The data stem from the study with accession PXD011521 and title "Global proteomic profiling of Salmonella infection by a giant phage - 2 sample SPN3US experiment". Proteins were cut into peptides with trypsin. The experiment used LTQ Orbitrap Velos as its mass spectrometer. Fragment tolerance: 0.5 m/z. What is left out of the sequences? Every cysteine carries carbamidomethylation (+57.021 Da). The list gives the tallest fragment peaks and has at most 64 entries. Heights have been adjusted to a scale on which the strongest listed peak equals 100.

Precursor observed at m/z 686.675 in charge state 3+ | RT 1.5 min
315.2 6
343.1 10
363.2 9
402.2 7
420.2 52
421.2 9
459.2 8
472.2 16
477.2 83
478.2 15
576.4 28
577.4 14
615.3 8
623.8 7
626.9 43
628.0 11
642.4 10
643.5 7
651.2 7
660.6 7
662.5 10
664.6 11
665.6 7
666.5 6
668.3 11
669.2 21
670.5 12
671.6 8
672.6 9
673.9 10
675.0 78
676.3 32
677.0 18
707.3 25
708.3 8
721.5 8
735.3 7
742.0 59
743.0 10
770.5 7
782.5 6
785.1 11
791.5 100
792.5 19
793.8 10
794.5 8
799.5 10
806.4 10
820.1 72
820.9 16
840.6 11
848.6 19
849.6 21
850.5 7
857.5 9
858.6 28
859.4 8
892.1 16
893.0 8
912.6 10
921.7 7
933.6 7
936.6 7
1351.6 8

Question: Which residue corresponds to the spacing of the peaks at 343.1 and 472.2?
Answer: The spacing comes out at 129.1. That corresponds to glutamate (E), residue mass 129.0.

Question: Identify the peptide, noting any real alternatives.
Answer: DAGVEPQDVLEVVMVGGSTR
Chance of being right: 99%
Not ruled out: none close

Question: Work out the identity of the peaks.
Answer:
315.2 → a4
343.1 → b4
363.2 → y3
402.2 → y4-H2O
420.2 → y4
421.2 → y4 isotope
459.2 → y5-H2O
472.2 → b5
477.2 → y5
478.2 → y5 isotope
576.4 → y6
623.8 → y12++
626.9 → b12++
676.3 → b13++
707.3 → y7
708.3 → y7 isotope
742.0 → b14++
782.5 → b15-H2O++
785.1 → y15-H2O++
791.5 → b15++
793.8 → y15++
806.4 → y8
820.1 → b16++
848.6 → b17++
849.6 → y16-H2O++
858.6 → y16++
892.1 → b18++
933.6 → b19-H2O++
936.6 → y18++
1351.6 → b13

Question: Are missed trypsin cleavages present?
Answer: Missed sites: 0.

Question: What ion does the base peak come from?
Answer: The peak at m/z 791.5 is b15++: the first 15 residues (DAGVEPQDVLEVVMV), charge 2+.

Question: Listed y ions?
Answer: y3, y4, y5, y6, y7, y8, y12, y15, y16 and y18.

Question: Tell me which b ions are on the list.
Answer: b4, b5, b12, b13, b14, b15, b16, b17 and b18.